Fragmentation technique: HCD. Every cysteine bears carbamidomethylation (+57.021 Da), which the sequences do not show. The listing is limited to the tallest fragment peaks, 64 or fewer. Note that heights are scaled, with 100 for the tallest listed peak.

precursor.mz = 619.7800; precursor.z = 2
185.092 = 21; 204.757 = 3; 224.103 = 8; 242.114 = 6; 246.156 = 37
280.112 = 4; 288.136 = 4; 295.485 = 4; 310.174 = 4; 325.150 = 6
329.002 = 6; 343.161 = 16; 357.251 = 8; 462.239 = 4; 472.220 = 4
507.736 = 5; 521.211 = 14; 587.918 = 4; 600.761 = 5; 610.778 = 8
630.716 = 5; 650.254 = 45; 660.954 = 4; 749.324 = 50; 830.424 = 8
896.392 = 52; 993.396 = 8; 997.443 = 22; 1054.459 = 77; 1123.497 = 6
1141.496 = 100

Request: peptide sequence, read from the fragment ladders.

From precursor m/z 619.7800 and charge 2+, the neutral mass comes to 1237.545 Da.

Reading from the C-terminal end, the y series starts at water plus a proton (19.018):
y2 246.156: +227.138 = a gap consistent with A + R, or L/I + N, or Q + V
y4 521.211: +275.055 = a gap consistent with C(+57.02) + D
y5 650.254: +129.043 = a mass that would fit E
y6 749.324: +99.070 = V
y7 896.392: +147.068 = F
y8 997.443: +101.051 = T
y9 1054.459: +57.016 = G
y10 1141.496: +87.037 = S
What remains between the final y ion and the whole peptide (MH+)? 97.06 = P

Stepping through the b ions from the N-terminus, beginning from a proton (1.007):
b2 185.092: +184.085 = a gap consistent with P + S
b3 242.114: +57.022 = G
b4 343.161: +101.047 = T
b(n) 993.396: +650.235 = a gap (residues unknown)
From: last b ion; to: whole peptide (MH+ - H2O); difference: 227.15 = a gap consistent with A + R, or K + V, or L/I + N, or Q + V

From these steps alone: PSGTFV[gap 129.043][gap 275.055][gap 227.138].

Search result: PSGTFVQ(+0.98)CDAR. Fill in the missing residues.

Gap 129.043 -> Q(+0.98) (129.043)
Gap 275.055 -> C(+57.02)D (275.058)
Gap 227.138 -> AR (227.138)
Whole peptide: calculated 1237.540 Da, measured 1237.545.

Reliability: near certain, 99%
Peak labels: [(185.09, "b2"), (224.10, "b3-H2O"), (242.11, "b3"), (246.16, "y2"), (325.15, "b4-H2O"), (343.16, "b4"), (472.22, "b5-H2O"), (521.21, "y4"), (610.78, "prec-H2O^2"), (650.25, "y5"), (749.32, "y6"), (896.39, "y7"), (993.40, "b9"), (997.44, "y8"), (1054.46, "y9"), (1141.50, "y10")]